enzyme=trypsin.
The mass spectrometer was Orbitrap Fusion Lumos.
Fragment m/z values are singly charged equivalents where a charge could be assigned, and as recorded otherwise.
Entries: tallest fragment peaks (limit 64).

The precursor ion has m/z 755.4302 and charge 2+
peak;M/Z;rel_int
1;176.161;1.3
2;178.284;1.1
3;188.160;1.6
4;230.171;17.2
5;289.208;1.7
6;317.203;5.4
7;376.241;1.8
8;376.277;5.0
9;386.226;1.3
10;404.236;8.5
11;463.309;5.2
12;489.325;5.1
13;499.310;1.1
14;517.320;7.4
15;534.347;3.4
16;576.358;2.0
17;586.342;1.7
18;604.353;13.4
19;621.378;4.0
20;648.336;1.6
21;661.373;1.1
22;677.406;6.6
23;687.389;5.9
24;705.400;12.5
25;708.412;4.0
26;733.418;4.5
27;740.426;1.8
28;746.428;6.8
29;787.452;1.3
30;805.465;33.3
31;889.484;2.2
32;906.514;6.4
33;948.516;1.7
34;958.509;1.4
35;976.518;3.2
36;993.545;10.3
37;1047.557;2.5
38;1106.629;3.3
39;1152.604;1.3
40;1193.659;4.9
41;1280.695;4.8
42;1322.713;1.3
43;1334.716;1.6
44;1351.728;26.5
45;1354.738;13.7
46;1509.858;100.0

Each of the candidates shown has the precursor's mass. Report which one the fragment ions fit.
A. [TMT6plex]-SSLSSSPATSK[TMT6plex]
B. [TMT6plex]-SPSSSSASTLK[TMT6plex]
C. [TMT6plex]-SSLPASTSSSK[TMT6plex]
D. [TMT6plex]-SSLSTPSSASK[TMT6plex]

The peptide is [TMT6plex]-SSLSTPSSASK[TMT6plex] (D).

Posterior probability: 99%
Matched peaks: 230.171 [tag ion]; 289.208 [a1]; 317.203 [b1]; 376.241 [a2]; 376.277 [y1]; 386.226 [b2-H2O]; 404.236 [b2]; 463.309 [y2]; 489.325 [a3]; 499.310 [b3-H2O]; 517.320 [b3]; 534.347 [y3]; 576.358 [a4]; 586.342 [b4-H2O]; 604.353 [b4]; 621.378 [y4]; 677.406 [a5]; 687.389 [b5-H2O]; 705.400 [b5]; 708.412 [y5]; 746.428 [p-H2O²⁺]; 787.452 [y6-H2O]; 805.465 [y6]; 889.484 [b7]; 906.514 [y7]; 958.509 [b8-H2O]; 976.518 [b8]; 993.545 [y8]; 1047.557 [b9]; 1106.629 [y9]; 1193.659 [y10]; 1509.858 [p]